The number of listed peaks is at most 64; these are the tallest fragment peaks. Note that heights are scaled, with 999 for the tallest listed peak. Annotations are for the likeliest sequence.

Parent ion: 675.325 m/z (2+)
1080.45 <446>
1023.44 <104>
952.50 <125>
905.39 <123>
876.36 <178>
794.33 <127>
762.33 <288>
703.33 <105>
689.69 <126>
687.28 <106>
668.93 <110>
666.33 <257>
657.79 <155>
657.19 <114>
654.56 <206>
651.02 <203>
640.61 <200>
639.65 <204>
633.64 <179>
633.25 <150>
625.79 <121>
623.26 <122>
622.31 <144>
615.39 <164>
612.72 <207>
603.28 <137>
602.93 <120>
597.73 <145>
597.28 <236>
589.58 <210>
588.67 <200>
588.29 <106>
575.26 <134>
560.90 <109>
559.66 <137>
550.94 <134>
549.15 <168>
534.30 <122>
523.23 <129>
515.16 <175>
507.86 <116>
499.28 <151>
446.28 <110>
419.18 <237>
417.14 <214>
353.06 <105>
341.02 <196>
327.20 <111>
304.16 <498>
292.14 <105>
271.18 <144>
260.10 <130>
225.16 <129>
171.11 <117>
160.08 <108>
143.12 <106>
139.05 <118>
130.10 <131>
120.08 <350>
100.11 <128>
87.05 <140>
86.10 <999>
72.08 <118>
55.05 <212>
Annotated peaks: 304.16 = y2 +ER; 419.18 = y3 +D; 762.33 = y6 +DEV; 876.36 = y7 +N; 1023.44 = y8 +F; 1080.45 = y9 +G; 597.28 = y10(2+) +I; 625.79 = y11(2+) +G; 327.20 = b4; 703.33 = b7 +FND; 72.08 = V immonium; 86.10 = L/I immonium; 120.08 = F immonium
Suggested sequence: VGIGFNDEVDER
ID confidence: firm, 99%
PTMs: none
Theoretical neutral mass: 1348.6259 Da
Share of listed intensity explained: 34%
Bond coverage: 9 of 11
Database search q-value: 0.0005
Stretches of unproven order: E8-V9, E11-R12

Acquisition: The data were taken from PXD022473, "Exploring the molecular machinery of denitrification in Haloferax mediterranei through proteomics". Taxon: Haloferax mediterranei ATCC 33500. Sample details: strain: R-4 (ATCC 33500); material: membrane fraction (detergent micelles); genotype: wild type; treatment: anaerobic with 50 mM nitrate (denitrifying); time: 6 days anaerobic incubation; medium: 20% salt water with 0.5% yeast extract; extract: Triton X-100 solubilised membrane proteins; method: reversed-phase peptide LC, positive ESI QTOF, Auto MS/MS. Cleaved with trypsin. Fragmentation: CID.